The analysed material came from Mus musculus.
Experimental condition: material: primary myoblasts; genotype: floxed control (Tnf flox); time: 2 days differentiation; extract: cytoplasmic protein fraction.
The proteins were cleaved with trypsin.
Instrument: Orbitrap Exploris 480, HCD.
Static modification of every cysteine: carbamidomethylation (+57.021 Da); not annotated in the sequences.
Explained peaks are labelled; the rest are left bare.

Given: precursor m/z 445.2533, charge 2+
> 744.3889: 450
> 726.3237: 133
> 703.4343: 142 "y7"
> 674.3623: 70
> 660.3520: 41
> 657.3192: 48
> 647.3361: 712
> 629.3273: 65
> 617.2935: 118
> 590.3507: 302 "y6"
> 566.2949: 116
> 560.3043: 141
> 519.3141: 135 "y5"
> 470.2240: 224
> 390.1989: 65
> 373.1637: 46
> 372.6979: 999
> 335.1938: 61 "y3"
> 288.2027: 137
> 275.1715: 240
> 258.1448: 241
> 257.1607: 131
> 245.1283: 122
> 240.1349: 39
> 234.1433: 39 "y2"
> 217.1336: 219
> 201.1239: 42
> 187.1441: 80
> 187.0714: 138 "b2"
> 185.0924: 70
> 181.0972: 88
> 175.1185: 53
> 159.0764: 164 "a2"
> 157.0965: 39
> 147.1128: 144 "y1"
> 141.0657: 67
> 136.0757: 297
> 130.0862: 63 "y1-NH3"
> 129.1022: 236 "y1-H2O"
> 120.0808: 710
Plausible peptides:
#1 GEIAALTSK [99%]
Mods: none
Theoretical neutral mass: 888.4916 Da
Explained intensity: 20%
Observed mass: 888.492 Da
Termini: one end was not made by the enzyme
Residues the ladder does not order: G1-E2, A5-L6